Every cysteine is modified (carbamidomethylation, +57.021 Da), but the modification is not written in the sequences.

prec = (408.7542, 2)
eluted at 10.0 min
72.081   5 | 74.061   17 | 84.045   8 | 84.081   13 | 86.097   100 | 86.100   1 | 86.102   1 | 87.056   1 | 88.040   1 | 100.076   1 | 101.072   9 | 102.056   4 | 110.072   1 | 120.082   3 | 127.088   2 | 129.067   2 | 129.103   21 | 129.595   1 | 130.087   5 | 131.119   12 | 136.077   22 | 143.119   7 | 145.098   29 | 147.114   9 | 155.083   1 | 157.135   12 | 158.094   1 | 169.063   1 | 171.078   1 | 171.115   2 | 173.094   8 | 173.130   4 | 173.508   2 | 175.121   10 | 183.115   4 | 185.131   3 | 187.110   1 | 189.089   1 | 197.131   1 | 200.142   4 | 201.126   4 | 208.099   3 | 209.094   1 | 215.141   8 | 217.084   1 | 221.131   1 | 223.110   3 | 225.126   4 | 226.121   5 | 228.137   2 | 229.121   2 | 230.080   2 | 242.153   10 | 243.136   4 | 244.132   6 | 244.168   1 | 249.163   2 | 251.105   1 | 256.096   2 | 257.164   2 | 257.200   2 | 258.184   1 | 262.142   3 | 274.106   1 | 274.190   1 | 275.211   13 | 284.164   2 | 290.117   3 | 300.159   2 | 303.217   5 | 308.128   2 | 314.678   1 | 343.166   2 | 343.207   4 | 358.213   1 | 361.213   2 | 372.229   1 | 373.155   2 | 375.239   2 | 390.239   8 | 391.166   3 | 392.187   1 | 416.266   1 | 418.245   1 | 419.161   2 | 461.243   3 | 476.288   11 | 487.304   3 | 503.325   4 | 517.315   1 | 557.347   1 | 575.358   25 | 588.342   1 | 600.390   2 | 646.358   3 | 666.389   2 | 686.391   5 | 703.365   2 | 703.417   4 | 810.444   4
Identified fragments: 175.121 y1; 274.190 y2; 375.239 y3; 476.288 y4; 575.358 y5; 703.417 y6; 242.153 b2; 158.094 y1-NH3; 257.164 y2-NH3; 358.213 y3-NH3; 557.347 y5-H2O; 686.391 y6-NH3; 343.207 y6-H2O²⁺; 225.126 b2-NH3; 72.081 Imm-V; 74.061 Imm-T; 84.045 Imm-Q-NH3; 86.097 Imm-L/I; 101.072 Imm-Q
Likeliest peptide: LQVTTVR
Conf.: confident, 99%
Close rivals: nothing close
Theoretical neutral mass: 815.4865 Da
Mass error: +9.0 ppm
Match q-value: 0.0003
From protein: SRP-independent targeting protein 3 (PHO88, P38264)
Position in protein: 79-85
Protein's organism: Saccharomyces cerevisiae
Measured neutral mass: 815.494 Da

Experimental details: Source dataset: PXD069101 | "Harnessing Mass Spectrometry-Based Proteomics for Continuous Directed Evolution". The sample derives from Saccharomyces cerevisiae. Sample details: method: nano C18 LC, Orbitrap Fusion DDA, label-free. The protease used was trypsin. Fragmentation method: HCD.